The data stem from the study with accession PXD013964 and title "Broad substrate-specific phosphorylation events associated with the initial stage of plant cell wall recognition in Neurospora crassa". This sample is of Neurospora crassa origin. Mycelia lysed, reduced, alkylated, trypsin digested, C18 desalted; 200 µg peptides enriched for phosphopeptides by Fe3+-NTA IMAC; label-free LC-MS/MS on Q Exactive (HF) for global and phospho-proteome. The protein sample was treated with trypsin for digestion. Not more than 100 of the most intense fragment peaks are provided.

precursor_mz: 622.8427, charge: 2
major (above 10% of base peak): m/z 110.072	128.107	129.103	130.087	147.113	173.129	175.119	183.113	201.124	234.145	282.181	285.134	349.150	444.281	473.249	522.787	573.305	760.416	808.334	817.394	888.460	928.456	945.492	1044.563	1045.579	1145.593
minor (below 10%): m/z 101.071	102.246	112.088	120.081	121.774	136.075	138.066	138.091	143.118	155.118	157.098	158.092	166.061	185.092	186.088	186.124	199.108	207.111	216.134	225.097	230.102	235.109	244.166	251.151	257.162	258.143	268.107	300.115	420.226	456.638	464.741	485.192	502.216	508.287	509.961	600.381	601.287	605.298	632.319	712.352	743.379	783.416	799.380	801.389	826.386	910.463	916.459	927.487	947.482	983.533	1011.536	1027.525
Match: VTVGQC(+57.02)RPLSK - firm, 99%
Mods: carbamidomethylation on C6
Share of listed intensity explained: 67%
Cleavages seen: 9 of 10
From protein: 40S ribosomal protein S11 (NCU03102, Q7SFZ2)
Position in protein: 128-138
Protein's organism: Neurospora crassa
Order not fixed by the main ion series: P8-L9
Peak labels: 101.071: imm. Q, 112.088: imm. R-NH3, 129.103: y1-H2O, 130.087: y1-NH3, 147.113: y1, 157.098: VG internal, 158.092: GQ-CO internal, 173.129: a2, 183.113: b2-H2O, 186.088: GQ internal, 201.124: b2, 216.134: y2-H2O, 234.145: y2, 258.143: TVG internal, 282.181: b3-H2O, 444.281: y4, 464.741: y8-NH3++, 473.249: y8++, 502.216: GQC(+57.02)R internal, 522.787: y9++, 573.305: y10++, 600.381: y5, 743.379: y6-NH3, 760.416: y6, 801.389: b7, 888.460: y7, 927.487: y8-H2O, 928.456: y8-NH3, 945.492: y8, 1011.536: b9, 1027.525: y9-NH3, 1044.563: y9, 1145.593: y10